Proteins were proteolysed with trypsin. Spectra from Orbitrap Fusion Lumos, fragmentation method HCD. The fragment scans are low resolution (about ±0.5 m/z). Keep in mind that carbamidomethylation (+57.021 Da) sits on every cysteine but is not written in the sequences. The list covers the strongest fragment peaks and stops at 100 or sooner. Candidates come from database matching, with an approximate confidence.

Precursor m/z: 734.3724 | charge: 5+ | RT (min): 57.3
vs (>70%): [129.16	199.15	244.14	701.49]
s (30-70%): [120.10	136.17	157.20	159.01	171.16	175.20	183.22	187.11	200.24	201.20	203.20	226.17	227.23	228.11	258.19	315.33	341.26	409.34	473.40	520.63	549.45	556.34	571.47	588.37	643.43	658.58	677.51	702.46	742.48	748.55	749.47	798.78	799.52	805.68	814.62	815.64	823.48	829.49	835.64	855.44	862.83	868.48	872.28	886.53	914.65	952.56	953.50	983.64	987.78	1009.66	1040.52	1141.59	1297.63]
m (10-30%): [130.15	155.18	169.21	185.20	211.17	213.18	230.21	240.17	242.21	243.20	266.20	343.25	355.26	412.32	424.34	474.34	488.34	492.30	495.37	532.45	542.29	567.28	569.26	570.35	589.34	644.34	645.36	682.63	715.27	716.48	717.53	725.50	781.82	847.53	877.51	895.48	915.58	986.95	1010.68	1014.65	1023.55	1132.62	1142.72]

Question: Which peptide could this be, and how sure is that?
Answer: HQVALQVAMAEHLIECDDHDTAQQIIIDGLKR
Estimated confidence: 0.99

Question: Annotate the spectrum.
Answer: y1-H2O at 157.20; y1 at 175.20; b3 2+ at 183.22; b2 at 266.20; b8 2+ at 424.34; y4 at 473.40; b5-NH3 at 532.45; b5 at 549.45; y5-H2O at 570.35; y5 at 588.37; y5 M+1 at 589.34; b12 2+ at 658.58; b6 at 677.51; y6 at 701.49; y6 M+1 at 702.46; b13 2+ at 715.27; y7 at 814.62; y7 M+1 at 815.64; b8 at 847.53

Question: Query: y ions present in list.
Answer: y1, y4, y5, y6 and y7.

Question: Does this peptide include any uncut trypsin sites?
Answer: 1 skipped, after K31.